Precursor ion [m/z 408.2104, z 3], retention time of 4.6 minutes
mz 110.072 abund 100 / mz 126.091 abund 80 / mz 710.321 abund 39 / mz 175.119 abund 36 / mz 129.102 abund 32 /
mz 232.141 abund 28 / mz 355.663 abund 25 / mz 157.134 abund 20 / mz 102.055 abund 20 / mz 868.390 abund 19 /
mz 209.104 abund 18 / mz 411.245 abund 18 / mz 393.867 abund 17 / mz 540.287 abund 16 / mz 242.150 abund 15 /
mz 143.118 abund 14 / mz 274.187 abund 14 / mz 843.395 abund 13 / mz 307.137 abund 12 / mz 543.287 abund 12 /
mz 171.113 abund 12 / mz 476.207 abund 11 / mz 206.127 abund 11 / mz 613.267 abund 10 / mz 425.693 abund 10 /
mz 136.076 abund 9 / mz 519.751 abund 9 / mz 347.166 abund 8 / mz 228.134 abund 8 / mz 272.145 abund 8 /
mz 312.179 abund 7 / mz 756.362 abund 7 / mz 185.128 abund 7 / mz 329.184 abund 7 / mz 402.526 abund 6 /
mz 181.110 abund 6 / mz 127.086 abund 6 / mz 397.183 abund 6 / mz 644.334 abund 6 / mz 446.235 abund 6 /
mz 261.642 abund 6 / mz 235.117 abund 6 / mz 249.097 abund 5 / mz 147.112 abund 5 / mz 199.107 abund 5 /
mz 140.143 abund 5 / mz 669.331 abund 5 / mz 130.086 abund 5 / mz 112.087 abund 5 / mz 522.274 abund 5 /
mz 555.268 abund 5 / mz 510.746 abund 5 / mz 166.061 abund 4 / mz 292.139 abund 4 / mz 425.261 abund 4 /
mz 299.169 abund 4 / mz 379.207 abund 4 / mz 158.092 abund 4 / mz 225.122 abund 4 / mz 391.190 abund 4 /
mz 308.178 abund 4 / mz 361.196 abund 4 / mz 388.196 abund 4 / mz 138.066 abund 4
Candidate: LAK[+42.0106]GTPHEDGR (0.99)
Mods: acetylation on K3
Chemical formula: C51H83N17O18
Calculated mass: 1221.6102 Da
Matched intensity: 65%
Bonds covered: 9 of 10
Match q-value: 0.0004
From protein: Phosphoenolpyruvate carboxylase (ppc, Q9RNU9)
Protein positions: 342-352
Annotation: 102.055 (Imm-E), 110.072 (Imm-H), 112.087 (Imm-R-NH3), 126.091 (Imm-K(ac)-NH3), 143.118 (Imm-K(ac)), 157.134 (a2), 158.092 (y1-NH3), 171.113 (internal TP-CO), 175.119 (y1), 185.128 (b2), 199.107 (internal TP), 228.134 (internal K[+42.0106]G), 232.141 (y2), 235.117 (internal PH), 242.150 (internal AK[+42.0106]), 299.169 (internal AK[+42.0106]G), 307.137 (y5²⁺), 329.184 (internal K[+42.0106]GT), 347.166 (y3), 355.663 (y6²⁺), 397.183 (y7-H2O²⁺), 425.693 (y8-H2O²⁺), 476.207 (y4), 510.746 (y9-H2O²⁺), 519.751 (y9²⁺), 555.268 (y10²⁺), 613.267 (y5), 710.321 (y6), 868.390 (y8)

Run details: The sample was sourced from Streptomyces coelicolor. Sample details: strain: M145; material: mycelium cells; medium: TSB with 50 mM glucose; time: log phase, 2 days. Digestion: trypsin. Fragment spectra were generated by HCD and measured on Q Exactive HF-X.